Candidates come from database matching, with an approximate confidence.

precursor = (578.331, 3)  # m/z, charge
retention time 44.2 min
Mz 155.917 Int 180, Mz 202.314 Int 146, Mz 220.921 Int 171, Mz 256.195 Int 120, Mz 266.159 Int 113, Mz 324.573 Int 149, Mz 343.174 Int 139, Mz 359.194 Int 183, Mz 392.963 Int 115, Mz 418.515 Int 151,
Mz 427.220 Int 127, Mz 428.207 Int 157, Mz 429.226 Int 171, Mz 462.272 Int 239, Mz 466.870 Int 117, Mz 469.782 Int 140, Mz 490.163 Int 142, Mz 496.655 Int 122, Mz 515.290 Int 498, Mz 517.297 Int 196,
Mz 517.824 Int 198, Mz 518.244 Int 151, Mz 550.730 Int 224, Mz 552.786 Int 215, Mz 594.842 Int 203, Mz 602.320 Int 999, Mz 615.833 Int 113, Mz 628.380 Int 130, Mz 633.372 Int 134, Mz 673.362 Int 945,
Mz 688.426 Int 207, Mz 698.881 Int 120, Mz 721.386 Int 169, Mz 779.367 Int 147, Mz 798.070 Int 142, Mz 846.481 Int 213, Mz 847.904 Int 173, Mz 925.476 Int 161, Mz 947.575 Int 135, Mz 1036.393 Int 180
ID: (cam)-LLIYKASTLASGVPSR (prob. 30%) / LLIYK(cam)ASTLASGVPSR (prob. 10%)
Same sequence; the site is what is uncertain.
Assignments, taking the likeliest candidate: 515.29 (y5) | 602.32 (y6 +S) | 673.36 (y7 +A) | 688.43 (b5)

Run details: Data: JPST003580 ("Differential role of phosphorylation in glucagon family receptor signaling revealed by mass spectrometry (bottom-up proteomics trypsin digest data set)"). Source species: Homo sapiens. Proteins were cut into peptides with trypsin.